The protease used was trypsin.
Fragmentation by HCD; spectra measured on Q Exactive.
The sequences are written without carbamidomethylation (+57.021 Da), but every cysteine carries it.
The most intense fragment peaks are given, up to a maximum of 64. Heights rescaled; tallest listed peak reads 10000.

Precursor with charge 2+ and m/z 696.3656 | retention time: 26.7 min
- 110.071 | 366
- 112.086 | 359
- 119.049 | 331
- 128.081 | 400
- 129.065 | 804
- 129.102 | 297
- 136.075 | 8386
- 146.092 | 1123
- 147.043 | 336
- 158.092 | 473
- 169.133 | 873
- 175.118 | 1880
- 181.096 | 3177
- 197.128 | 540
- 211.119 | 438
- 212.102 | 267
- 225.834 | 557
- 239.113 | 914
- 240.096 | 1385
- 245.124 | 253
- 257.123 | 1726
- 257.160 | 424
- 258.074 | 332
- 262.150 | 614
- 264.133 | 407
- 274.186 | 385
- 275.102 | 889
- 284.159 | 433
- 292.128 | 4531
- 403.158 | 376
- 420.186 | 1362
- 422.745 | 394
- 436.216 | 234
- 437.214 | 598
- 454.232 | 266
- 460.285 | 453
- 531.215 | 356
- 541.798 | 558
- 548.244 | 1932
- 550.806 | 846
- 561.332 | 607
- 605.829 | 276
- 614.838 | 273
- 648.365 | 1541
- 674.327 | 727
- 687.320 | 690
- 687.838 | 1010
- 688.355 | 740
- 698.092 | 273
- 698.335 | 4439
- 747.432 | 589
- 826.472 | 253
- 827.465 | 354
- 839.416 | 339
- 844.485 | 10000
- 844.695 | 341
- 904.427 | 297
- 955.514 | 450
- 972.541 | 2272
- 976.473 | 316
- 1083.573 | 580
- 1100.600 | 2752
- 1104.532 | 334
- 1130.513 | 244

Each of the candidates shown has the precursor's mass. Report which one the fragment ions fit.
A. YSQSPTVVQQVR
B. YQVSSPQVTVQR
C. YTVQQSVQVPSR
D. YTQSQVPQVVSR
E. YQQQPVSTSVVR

YQQQPVSTSVVR, option E.

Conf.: 99%
Annotated peaks:
y1 175.118
y2 274.186
y4 460.285
y5 561.332
y6 648.365
y7 747.432
y8 844.485
y8++ 422.745
y9 972.541
y10 1100.600
y10++ 550.806
y11++ 614.838
b2 292.128
b3 420.186
b4 548.244
y1-NH3 158.092
y2-NH3 257.160
y8-H2O 826.472
y8-NH3 827.465
y9-NH3 955.514
y10-NH3 1083.573
y10-H2O++ 541.798
y11-H2O++ 605.829
b2-NH3 275.102
b3-NH3 403.158
b4-NH3 531.215
a2 264.133
internal-PV-CO 169.133
internal-PV 197.128
internal-QQ 257.123
internal-PVS 284.159
immonium R-NH3 112.086
immonium Y 136.075